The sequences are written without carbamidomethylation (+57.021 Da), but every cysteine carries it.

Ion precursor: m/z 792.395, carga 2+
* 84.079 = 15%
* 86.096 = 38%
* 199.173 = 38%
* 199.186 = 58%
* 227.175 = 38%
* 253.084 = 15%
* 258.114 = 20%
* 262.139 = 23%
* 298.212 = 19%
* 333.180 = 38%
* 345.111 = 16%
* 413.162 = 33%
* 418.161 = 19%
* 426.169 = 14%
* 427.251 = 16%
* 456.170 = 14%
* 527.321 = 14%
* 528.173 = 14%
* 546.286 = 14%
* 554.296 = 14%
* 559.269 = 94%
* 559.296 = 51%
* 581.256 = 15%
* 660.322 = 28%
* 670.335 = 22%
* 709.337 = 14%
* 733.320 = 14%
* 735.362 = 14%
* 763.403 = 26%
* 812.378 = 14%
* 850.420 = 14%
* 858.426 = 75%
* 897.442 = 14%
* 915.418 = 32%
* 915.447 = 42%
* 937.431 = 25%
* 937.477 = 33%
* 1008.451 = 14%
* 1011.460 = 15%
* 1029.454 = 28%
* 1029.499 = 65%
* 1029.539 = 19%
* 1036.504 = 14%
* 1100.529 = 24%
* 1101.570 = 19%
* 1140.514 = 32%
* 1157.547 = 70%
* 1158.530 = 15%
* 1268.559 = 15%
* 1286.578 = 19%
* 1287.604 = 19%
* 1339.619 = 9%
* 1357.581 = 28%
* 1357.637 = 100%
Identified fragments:
| m/z | ion |
|---|---|
| 262.139 | y_2 |
| 333.180 | y_3 |
| 559.269 | y_5 |
| 660.322 | y_6 |
| 858.426 | y_8 |
| 915.447 | y_9 |
| 1029.499 | y_10 |
| 1100.529 | y_11 |
| 1157.547 | y_12 |
| 1286.578 | y_13 |
| 1357.637 | y_14 |
| 227.175 | b_2 |
| 298.212 | b_3 |
| 427.251 | b_4 |
| 897.442 | y_9-18 |
| 1011.460 | y_10-18 |
| 1140.514 | y_12-17 |
| 1268.559 | y_13-18 |
| 1339.619 | y_14-18 |
| 86.096 | immonium L/I |
Match: IIAEGANGPTTPEADK
Estimated confidence: high, 99%
Alternatives: none in contention
Mods: none
Molecular formula: C67H110N18O26
Calculated mass: 1582.7839 Da
Observed mass: 1582.775 Da
Stretches of unproven order: P9-T10, P12-E13, D15-K16

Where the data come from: This one is from Homo sapiens. One-shot shotgun proteome profiling of a human induced pluripotent stem cell line without prefractionation, using a long monolithic silica C18 capillary column and a long gradient. Measurements were made in triplicate to build a customised protein database. Protease used: trypsin. The measurements were made on TripleTOF 5600.